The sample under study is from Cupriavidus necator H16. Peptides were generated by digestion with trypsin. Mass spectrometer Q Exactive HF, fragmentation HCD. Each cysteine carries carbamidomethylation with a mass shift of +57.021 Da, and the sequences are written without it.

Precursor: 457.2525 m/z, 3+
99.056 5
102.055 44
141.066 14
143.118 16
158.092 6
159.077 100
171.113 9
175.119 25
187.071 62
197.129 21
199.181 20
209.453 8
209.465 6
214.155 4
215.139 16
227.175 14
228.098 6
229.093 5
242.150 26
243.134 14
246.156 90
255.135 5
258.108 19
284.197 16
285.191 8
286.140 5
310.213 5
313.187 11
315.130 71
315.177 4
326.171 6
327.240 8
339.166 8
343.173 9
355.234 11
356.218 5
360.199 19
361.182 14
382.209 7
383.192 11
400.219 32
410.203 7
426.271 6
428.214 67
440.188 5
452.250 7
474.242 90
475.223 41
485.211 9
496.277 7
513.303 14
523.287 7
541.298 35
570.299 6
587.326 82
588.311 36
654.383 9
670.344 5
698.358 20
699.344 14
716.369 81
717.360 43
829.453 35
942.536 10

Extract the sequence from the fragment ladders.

The precursor ion at m/z 457.2525 carries charge 3+, so its neutral mass is 1368.736 Da.

y ions in order from the C-terminus, measured from water plus a proton (19.018):
y1 175.119: +156.101 = R
y2 246.156: +71.037 = A
y3 360.199: +114.043 = N
y4 474.242: +114.043 = N
y5 587.326: +113.084 = L/I
y6 716.369: +129.043 = E
y7 829.453: +113.084 = L/I
y8 942.536: +113.083 = L/I
From the final y ion to the full peptide (MH+): 427.21 = a gap, left open

b series, read from the N-terminus, beginning at a proton (1.007):
b 187.071: +186.064 = a mass that would fit W, or A + D, or E + G
b 258.108: +71.037 = A
b 315.130: +57.022 = G
b 428.214: +113.084 = L/I
b 541.298: +113.084 = L/I
b 654.383: +113.085 = L/I

Putting the steps together: {186.064}AGLLLELNNAR. This is not a full sequence. Each L may be isoleucine.

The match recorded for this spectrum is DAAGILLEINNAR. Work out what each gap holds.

186.064: DA, 186.064 by calculation
The peptide's calculated mass is 1368.736 Da.

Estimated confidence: confident, 99%
Interpreted peaks:
102.055 → immonium E
143.118 → GI-CO internal
158.092 → y1-NH3
159.077 → a2
171.113 → GI internal
175.119 → y1
187.071 → b2
199.181 → IL-CO internal
215.139 → LE-CO internal
227.175 → IL internal
229.093 → NN internal
242.150 → AGI internal
243.134 → LE internal
246.156 → y2
258.108 → b3
284.197 → GIL internal
313.187 → AAGI internal
315.130 → b4
343.173 → y3-NH3
355.234 → AGIL internal
356.218 → LLE internal
360.199 → y3
400.219 → a5
410.203 → b5-H2O
428.214 → b5
474.242 → y4
513.303 → a6
523.287 → b6-H2O
541.298 → b6
570.299 → y5-NH3
587.326 → y5
654.383 → b7
698.358 → y6-H2O
699.344 → y6-NH3
716.369 → y6
829.453 → y7
942.536 → y8